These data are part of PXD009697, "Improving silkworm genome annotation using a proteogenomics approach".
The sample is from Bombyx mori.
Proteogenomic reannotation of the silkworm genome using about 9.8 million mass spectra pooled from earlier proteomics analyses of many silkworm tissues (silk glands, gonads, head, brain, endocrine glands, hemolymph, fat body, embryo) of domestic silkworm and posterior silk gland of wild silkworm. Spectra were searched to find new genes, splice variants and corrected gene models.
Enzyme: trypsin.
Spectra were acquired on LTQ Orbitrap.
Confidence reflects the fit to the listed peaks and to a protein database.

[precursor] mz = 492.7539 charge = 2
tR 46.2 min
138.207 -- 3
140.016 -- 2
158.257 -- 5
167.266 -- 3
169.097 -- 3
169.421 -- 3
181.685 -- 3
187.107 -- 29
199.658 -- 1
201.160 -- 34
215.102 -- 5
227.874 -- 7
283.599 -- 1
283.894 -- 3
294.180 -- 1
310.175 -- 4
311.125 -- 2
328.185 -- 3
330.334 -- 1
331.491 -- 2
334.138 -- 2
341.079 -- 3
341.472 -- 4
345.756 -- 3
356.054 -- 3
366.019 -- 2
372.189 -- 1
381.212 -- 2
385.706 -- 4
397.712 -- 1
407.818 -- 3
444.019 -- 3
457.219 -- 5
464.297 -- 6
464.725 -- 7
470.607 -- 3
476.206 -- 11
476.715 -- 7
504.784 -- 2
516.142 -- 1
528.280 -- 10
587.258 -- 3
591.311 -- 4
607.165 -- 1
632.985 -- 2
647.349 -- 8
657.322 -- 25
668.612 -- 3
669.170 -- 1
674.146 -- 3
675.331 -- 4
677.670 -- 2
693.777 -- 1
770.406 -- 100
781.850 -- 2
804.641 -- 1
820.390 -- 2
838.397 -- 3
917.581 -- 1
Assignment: N[Deamidated]VLEFAYK
Reliability: almost certain, 98%
Modified residues: deamidation on N1
Calculated mass: 983.4964 Da
Explained intensity: 52%
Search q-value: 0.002
Neutral mass: 983.493 Da
Peak assignments:
m/z 187.107: a2
m/z 215.102: b2
m/z 310.175: y2
m/z 328.185: b3
m/z 381.212: y3
m/z 385.706: y6²⁺
m/z 528.280: y4
m/z 657.322: y5
m/z 675.331: b6
m/z 770.406: y6
m/z 820.390: b7-H2O
m/z 838.397: b7